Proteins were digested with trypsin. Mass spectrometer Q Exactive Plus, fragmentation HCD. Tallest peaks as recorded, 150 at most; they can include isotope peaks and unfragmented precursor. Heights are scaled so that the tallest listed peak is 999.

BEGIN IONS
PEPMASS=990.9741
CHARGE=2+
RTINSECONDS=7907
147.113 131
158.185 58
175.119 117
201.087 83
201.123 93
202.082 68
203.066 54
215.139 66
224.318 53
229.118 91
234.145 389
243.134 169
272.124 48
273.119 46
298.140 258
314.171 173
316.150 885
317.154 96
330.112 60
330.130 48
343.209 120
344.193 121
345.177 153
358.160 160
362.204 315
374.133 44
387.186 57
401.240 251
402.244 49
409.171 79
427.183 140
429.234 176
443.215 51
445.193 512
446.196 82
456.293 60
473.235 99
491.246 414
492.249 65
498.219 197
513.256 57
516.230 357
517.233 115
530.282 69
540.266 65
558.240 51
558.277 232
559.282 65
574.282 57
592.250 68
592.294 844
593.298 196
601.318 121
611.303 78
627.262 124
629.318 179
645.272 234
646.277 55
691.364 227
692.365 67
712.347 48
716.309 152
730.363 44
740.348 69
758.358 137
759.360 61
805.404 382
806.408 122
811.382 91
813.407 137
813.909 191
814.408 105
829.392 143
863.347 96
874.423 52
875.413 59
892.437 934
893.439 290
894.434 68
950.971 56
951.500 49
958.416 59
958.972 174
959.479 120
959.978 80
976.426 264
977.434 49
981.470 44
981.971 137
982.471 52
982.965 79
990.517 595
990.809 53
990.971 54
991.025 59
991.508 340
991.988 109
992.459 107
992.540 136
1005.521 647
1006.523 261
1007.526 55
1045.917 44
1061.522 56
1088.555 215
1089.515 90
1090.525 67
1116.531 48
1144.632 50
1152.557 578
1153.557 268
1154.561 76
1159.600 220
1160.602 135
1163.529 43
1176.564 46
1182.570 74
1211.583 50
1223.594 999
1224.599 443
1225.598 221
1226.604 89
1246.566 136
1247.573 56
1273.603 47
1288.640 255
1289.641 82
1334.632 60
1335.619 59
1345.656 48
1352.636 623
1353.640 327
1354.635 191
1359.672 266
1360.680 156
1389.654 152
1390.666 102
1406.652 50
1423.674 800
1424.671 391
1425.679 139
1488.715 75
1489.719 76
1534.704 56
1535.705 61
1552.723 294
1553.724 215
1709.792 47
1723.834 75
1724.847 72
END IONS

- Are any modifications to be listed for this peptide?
  Yes. To be listed: oxidation on M9.

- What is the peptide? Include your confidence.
  ISDLEAEAM[+15.9949]LSNVTEQSK
How sure: confident

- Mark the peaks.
  y1 at 147.113, int EA at 201.087, b2 at 201.123, int SN at 202.082, int SD at 203.066, int LE-CO at 215.139, int DL at 229.118, y2 at 234.145, int LE at 243.134, int AEA at 272.124, b3-H2O at 298.140, int LEA at 314.171, b3 at 316.150, b3 13C at 317.154, int EAE at 330.130, y3-H2O at 344.193, y3-NH3 at 345.177, int DLE at 358.160, y3 at 362.204, a4 at 401.240, a4 13C at 402.244, b4 at 429.234, int LEAE at 443.215, int SDLE at 445.193, int SDLE 13C at 446.196, y4-H2O at 473.235, y4 at 491.246, y4 13C at 492.249, a5 at 530.282, b5-H2O at 540.266, b5 at 558.277, b5 13C at 559.282, y5-H2O at 574.282, y5 at 592.294, y5 13C at 593.298, a6 at 601.318, b6-H2O at 611.303, b6 at 629.318, y6 at 691.364, y6 13C at 692.365, y13^2 at 712.347, a7 at 730.363, b7-H2O at 740.348, b7 at 758.358, b7 13C at 759.360, y7 at 805.404, y7 13C at 806.408, b8-H2O at 811.382, b8 at 829.392, y8-H2O at 874.423, y8-NH3 at 875.413, y8 at 892.437, y8 13C at 893.439, b9-H2O at 958.416, parent-CH4SO^2 at 958.972, parent-CH4SO^2 13C at 959.479, parent-CH4SO^2 13C2 at 959.978, b9 at 976.426, b9 13C at 977.434, parent-H2O^2 at 981.971, parent-H2O^2 13C at 982.471, parent-H2O^2 13C2 at 982.965, parent^2 at 990.971, y9 at 1005.521, y9 13C at 1006.523, y9 13C2 at 1007.526, a10 at 1061.522, y10-CH4SO at 1088.555, b10 at 1089.515, b10 13C at 1090.525, y10 at 1152.557, y10 13C at 1153.557, y10 13C2 at 1154.561, y11-CH4SO at 1159.600, y11-CH4SO 13C at 1160.602, y11 at 1223.594, y11 13C at 1224.599, y11 13C2 at 1225.598, y11 13C3 at 1226.604, y12-CH4SO at 1288.640, y12-CH4SO 13C at 1289.641, y12-H2O at 1334.632, y12 at 1352.636, y12 13C at 1353.640, y12 13C2 at 1354.635, y13-CH4SO at 1359.672, y13-CH4SO 13C at 1360.680, b13 at 1389.654, b13 13C at 1390.666, y13-NH3 at 1406.652, y13 at 1423.674, y13 13C at 1424.671, y13 13C2 at 1425.679, y14-CH4SO at 1488.715, y14-CH4SO 13C at 1489.719, y14-H2O at 1534.704, y14-H2O 13C at 1535.705, y14 at 1552.723, y14 13C at 1553.724

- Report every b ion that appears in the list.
  b2, b3, b4, b5, b6, b7, b8, b9, b10 and b13.